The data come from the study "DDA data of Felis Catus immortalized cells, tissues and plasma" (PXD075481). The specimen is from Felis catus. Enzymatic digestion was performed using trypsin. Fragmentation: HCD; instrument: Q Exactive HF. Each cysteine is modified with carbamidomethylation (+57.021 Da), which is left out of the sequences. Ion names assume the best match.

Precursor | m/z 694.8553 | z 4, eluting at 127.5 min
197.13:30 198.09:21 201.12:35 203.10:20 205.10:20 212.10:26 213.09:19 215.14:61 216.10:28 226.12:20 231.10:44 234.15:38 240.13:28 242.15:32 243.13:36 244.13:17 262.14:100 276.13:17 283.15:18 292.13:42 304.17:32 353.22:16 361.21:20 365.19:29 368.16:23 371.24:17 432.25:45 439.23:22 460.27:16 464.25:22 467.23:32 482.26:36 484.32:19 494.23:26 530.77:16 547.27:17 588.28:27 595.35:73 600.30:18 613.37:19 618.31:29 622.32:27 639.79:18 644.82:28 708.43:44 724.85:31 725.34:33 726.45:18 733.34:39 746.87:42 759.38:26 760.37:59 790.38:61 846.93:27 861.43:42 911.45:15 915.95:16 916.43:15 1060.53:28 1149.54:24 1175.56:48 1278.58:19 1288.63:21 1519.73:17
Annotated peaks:
201.12: internal LS
203.10: internal TE-CO
205.10: internal GF
213.09: internal TE-H2O
215.14: a2
231.10: internal TE
242.15: internal LQ
243.13: b2
244.13: y2-H2O
262.14: y2
292.13: internal SGF
353.22: b3-H2O
361.21: y3
432.25: y4
482.26: b4-H2O
530.77: y10^2+
547.27: y5
588.28: y11^2+
595.35: b5-H2O
600.30: y6-H2O
618.31: y6
644.82: y12^2+
708.43: b6-H2O
733.34: y7
746.87: y14^2+
790.38: y15^2+
846.93: y16^2+
861.43: y8
911.45: y17^2+
1060.53: y10
1175.56: y11
1288.63: y12
Proposed peptide: ELKELLQTELSGFLDAQKDADAVDK
Match probability: 0.99
Modified residues: none | Formula: C121H198N30O44 | Monoisotopic mass: 2775.4178 Da | Precursor mass error: -9.3 ppm | Matched intensity: 59% | Bonds covered: 15 of 24 | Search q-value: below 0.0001 | From protein: Protein S100-A1 (S100A1, A0ABI7WT76) | Stretches of unproven order: E1-L2, K3-T8, G12-F13, A16-Q17, D24-K25